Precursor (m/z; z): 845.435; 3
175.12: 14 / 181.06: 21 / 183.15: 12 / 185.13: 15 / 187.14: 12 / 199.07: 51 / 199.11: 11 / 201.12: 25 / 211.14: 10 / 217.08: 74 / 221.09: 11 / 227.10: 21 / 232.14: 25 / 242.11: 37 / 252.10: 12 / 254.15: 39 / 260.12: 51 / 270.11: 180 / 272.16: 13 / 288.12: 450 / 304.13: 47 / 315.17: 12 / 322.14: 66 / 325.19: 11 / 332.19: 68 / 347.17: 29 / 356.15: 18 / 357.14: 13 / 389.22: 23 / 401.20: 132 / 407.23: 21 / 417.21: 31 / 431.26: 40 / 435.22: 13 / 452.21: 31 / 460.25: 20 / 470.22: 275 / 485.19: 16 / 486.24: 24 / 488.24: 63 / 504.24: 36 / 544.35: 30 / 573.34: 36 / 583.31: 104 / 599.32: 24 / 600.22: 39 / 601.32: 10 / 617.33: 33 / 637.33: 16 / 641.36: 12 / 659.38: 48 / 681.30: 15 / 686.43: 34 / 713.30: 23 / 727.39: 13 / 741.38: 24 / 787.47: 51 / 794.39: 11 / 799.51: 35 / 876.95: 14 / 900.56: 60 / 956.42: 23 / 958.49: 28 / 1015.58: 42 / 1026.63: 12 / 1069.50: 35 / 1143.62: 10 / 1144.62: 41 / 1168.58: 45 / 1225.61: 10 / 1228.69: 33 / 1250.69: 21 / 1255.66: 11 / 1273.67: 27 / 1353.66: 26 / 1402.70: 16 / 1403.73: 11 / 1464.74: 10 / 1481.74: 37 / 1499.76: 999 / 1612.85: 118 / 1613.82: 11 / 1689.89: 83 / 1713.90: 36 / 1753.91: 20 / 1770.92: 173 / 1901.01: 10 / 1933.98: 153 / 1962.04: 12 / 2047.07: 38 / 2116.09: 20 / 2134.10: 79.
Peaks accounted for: 183.15 = internal LP-CO, 185.13 = internal AI, 199.07 = b2-H2O, 199.11 = internal PE-CO, 201.12 = internal IS, 211.14 = internal LP, 217.08 = b2, 221.09 = internal YG, 227.10 = internal PE, 254.15 = internal AIS-H2O, 260.12 = a3, 270.11 = b3-H2O, 272.16 = internal AIS, 288.12 = b3, 304.13 = internal YGT-H2O, 315.17 = y3-NH3, 322.14 = internal YGT, 332.19 = y3, 356.15 = internal PEE, 401.20 = b4, 431.26 = y4, 435.22 = internal LYGT, 470.22 = b5-H2O, 485.19 = internal PEEE, 488.24 = b5, 544.35 = y5, 583.31 = b6-H2O, 600.22 = internal PEEED, 601.32 = b6, 637.33 = y11^2, 641.36 = y6-H2O, 659.38 = y6, 713.30 = internal PEEEDI, 741.38 = y13-H2O^2, 787.47 = y7, 876.95 = y16-H2O^2, 900.56 = y8, 958.49 = y17-H2O^2, 1015.58 = y9, 1144.62 = y10, 1255.66 = y11-H2O, 1273.67 = y11, 1402.70 = y12, 1481.74 = y13-H2O, 1499.76 = y13, 1612.85 = y14, 1713.90 = y15, 1770.92 = y16, 1933.98 = y17, 2047.07 = y18, 2116.09 = y19-H2O, 2134.10 = y19
Best hit: [Formyl]-STAISLYGTLPEEEDIKDIVGQK [fair, 80%] / S[Formyl]TAISLYGTLPEEEDIKDIVGQK [speculative, 5%]
Neutral mass: 2533.283 Da

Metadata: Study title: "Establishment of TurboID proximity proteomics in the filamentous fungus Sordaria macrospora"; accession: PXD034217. The sample was prepared from Sordaria macrospora. Protein digestion was performed with trypsin. Mass spectrometer: Q Exactive HF. Multiply charged fragments may be listed at their singly charged m/z, since the data were charge-deconvoluted.